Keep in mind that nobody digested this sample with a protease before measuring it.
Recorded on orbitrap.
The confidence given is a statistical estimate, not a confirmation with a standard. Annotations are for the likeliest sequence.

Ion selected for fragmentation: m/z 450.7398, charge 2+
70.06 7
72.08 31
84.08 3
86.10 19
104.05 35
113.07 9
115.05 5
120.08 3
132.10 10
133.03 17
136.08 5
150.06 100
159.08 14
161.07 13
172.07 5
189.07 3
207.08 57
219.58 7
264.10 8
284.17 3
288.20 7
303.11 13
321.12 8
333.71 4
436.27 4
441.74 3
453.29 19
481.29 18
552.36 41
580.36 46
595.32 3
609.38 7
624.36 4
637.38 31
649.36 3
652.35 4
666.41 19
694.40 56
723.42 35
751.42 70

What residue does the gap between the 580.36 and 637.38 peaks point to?
A difference of 57.02 is observed; it matches glycine (G), residue mass 57.02.

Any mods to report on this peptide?
Negative.

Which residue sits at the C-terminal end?
Residue: methionine (M).

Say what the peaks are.
immonium P (70.06); immonium V (72.08); immonium L/I (86.10); immonium M (104.05); internal-GG (115.05); y1 (150.06); internal-GGG (172.07); y2-H2O (189.07); y2 (207.08); y3 (264.10); y4-H2O (303.11); y4 (321.12); p-H2O++ (441.74); a5 (453.29); b5 (481.29); a6 (552.36); b6 (580.36); a7 (609.38); b7 (637.38); a8 (666.41); b8 (694.40); a9 (723.42); b9 (751.42)

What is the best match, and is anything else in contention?
GPRGIVGGGM
Match confidence: near certain, 99%